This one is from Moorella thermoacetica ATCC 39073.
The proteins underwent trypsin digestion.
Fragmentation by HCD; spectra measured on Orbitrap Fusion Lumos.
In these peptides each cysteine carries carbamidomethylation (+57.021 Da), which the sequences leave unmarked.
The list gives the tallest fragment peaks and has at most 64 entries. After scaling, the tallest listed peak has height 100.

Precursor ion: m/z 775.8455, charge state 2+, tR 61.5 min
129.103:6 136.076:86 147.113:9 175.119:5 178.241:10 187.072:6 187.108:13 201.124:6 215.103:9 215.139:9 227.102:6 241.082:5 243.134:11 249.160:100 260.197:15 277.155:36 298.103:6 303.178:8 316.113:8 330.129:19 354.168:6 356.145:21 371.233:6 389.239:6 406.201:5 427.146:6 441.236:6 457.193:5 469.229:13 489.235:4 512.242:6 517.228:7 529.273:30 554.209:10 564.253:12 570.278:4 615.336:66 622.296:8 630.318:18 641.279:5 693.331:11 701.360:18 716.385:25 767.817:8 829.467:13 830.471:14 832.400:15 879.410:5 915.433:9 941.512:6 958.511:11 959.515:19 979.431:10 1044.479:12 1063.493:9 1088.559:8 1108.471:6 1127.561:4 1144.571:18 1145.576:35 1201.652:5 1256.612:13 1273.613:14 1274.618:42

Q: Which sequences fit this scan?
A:
* DVDLEM(ox)MATPEQR (0.98)

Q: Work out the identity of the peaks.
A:
- y1, 175.119
- a2, 187.108
- b2, 215.103
- y2, 303.178
- b3, 330.129
- y4-NH3, 512.242
- y4, 529.273
- y5, 630.318
- y6, 701.360
- y7, 832.400
- y8-CH4SO, 915.433
- y8, 979.431
- y9-CH4SO, 1044.479
- y9, 1108.471
Another precursor seems to contribute: YLEGEELTPEEIK, charge 2, m/z 775.39; its peaks: y1 147.113, y2 260.197, b2 277.155, y3 389.239, b3 406.201, y5 615.336, y6 716.385, y7 829.467, y8 958.511, y10 1144.571, y11 1273.613